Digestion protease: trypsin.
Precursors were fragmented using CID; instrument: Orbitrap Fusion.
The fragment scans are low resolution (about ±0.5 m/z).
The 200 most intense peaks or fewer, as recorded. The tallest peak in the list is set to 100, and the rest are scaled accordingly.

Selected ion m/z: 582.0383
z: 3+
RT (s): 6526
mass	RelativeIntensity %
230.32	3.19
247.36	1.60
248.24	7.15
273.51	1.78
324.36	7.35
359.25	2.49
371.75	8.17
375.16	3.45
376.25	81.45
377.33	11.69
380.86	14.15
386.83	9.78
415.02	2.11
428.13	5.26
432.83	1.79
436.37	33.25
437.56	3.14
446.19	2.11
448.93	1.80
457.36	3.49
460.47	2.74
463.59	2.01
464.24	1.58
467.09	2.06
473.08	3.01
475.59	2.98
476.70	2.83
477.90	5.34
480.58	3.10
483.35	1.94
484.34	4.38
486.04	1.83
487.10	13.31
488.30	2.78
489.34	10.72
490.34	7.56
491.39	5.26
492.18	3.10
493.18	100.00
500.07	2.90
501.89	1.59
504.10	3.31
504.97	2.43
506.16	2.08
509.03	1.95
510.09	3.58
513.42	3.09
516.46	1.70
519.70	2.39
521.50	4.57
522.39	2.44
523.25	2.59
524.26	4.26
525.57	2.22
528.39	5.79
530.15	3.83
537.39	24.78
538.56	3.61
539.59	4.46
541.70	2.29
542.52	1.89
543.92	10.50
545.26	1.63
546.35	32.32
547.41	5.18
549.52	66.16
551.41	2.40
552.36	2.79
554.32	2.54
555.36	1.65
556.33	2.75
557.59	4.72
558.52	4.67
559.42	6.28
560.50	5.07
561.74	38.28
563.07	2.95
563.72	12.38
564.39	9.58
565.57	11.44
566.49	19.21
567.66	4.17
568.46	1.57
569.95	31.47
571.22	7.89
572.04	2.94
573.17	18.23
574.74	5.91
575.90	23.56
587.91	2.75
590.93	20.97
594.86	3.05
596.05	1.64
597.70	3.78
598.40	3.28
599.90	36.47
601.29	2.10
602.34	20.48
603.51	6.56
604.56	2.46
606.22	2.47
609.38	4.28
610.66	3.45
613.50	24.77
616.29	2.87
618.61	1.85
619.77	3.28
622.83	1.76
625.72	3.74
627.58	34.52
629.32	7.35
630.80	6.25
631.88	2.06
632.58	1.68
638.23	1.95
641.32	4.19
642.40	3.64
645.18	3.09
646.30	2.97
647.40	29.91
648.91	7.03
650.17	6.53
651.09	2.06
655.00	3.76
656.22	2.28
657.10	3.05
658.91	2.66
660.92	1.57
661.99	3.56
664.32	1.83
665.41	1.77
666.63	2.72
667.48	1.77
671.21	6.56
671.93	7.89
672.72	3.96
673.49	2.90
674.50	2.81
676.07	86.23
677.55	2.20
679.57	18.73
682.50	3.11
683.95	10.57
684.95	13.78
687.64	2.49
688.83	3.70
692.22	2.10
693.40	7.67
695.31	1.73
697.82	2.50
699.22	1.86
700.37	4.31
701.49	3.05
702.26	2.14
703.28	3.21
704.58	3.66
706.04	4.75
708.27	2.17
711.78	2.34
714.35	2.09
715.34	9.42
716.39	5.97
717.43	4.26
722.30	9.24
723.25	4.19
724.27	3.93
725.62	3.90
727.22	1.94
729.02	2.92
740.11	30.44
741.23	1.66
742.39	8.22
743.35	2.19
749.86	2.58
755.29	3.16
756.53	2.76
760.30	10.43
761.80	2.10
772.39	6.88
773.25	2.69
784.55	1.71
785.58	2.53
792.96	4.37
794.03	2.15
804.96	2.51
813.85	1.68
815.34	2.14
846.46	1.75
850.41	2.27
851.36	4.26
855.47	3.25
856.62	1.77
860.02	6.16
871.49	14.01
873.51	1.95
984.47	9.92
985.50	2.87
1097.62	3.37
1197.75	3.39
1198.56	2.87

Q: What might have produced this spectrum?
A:
1. [TMT6plex]-SEGVVAVLLTK[Acetyl]K[TMT6plex], probability 99%

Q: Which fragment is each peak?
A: 376.25 = y1+, 377.33 = y1+ isotope, 380.86 = y4++, 386.83 = b6++, 436.37 = b7++, 446.19 = b2+, 487.10 = y6++, 493.18 = b8++, 546.35 = y2+, 547.41 = y2+ isotope, 549.52 = b9++, 590.93 = b10-H2O++, 599.90 = b10++, 602.34 = b4+, 603.51 = b4+ isotope, 647.40 = y3+, 676.07 = b11-H2O++, 684.95 = b11++, 742.39 = y4-H2O+, 743.35 = y4-H2O+ isotope, 772.39 = b6+, 773.25 = b6+ isotope, 871.49 = b7+, 984.47 = b8+, 985.50 = b8+ isotope, 1097.62 = b9+

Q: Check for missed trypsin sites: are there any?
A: The peptide contains none.

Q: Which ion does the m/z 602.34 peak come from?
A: Peak m/z 602.34 -> b4+: the first 4 residues (SEGV), charge 1+.